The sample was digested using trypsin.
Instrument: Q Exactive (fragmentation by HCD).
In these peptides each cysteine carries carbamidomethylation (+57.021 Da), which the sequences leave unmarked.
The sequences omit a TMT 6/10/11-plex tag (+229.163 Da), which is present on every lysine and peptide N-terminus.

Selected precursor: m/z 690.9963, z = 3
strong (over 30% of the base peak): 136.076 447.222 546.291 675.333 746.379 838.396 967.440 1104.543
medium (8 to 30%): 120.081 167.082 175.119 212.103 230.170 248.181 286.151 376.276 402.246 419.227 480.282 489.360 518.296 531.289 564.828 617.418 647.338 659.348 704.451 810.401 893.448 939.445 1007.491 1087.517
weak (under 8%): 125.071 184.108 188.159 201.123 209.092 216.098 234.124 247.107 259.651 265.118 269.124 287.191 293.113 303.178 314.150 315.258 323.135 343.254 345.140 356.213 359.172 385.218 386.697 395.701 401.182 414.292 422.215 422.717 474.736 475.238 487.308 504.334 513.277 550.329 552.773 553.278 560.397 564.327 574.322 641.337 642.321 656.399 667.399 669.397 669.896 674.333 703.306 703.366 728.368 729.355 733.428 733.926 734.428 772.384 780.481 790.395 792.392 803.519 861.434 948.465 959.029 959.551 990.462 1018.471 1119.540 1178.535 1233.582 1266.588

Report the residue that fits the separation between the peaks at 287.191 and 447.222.
Delta = 160.031; match: cysteine (C) with carbamidomethylation (residue mass 160.031).

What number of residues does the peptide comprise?
Residues: 15.

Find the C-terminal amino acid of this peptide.
Arginine, symbol R.

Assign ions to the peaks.
  120.081 immonium F
  136.076 immonium Y
  175.119 y1
  184.108 internal-PN-CO
  212.103 internal-PN
  216.098 internal-SQ
  230.170 intact tag
  265.118 internal-EY-CO
  286.151 y2-NH3
  287.191 b1
  293.113 internal-EY
  303.178 y2
  345.140 internal-SQE
  359.172 internal-PNF
  385.218 y3-NH3
  402.246 y3
  419.227 a2
  447.222 b2
  513.277 y4-H2O
  518.296 a3
  531.289 y4
  546.291 b3
  552.773 y9^2
  553.278 y9^2 13C
  641.337 y5-H2O
  642.321 y5-NH3
  647.338 a4
  659.348 y5
  675.333 b4
  703.306 internal-PNFSQE
  728.368 y6-H2O
  729.355 y6-NH3
  746.379 y6
  810.401 a5
  838.396 b5
  893.448 y7
  939.445 a6
  967.440 b6
  990.462 y8-NH3
  1007.491 y8
  1087.517 y9-NH3
  1104.543 y9
  1178.535 b8
  1233.582 y10

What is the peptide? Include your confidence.
GCVEYEPNFSQEVQR
Est. probability: 0.99
Could also be: none close

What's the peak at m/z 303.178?
m/z 303.178 is y2: the last 2 residues (QR), charge 1+.

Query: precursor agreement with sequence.
Referenced to the computed m/z of 690.9966, the error is -0.4 ppm.

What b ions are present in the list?
b1, b2, b3, b4, b5, b6 and b8.

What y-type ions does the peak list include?
y1, y2, y3, y4, y5, y6, y7, y8, y9 and y10.